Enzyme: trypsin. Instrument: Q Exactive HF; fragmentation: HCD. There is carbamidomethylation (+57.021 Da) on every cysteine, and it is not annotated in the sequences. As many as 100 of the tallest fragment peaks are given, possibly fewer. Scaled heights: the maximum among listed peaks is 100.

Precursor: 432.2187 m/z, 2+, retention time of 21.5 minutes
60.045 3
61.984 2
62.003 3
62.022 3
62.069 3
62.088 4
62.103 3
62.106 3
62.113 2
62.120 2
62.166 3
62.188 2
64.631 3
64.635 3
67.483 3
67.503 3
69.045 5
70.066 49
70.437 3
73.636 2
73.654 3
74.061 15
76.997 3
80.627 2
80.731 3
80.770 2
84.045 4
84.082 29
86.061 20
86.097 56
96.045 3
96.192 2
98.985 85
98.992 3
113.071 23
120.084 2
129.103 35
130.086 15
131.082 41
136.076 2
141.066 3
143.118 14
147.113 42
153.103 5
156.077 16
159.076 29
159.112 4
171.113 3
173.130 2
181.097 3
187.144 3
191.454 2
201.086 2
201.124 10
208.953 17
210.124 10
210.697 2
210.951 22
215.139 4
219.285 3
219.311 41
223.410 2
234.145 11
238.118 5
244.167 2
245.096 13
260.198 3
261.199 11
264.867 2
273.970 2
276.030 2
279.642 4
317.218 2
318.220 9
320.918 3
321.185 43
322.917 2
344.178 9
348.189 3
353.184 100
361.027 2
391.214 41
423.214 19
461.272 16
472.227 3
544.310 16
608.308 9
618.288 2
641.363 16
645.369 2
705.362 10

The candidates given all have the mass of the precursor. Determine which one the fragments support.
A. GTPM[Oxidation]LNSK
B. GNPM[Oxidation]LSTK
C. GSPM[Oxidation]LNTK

Option A.

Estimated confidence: almost certain
Peak identities:
353.18 → y6++
86.10 → Imm-L/I
70.07 → Imm-P
321.19 → y6-CH4SO++
147.11 → y1+
131.08 → a2+
129.10 → y1-H2O+
84.08 → Imm-K-NH3
159.08 → b2+
423.21 → parent-H2O++
461.27 → y4+
641.36 → y6-CH4SO+
544.31 → y5-CH4SO+
74.06 → Imm-T
130.09 → y1-NH3+
234.15 → y2+
705.36 → y6+
344.18 → y6-H2O++
608.31 → y5+
238.12 → b3-H2O+
348.19 → y3+
60.05 → Imm-S
141.07 → b2-H2O+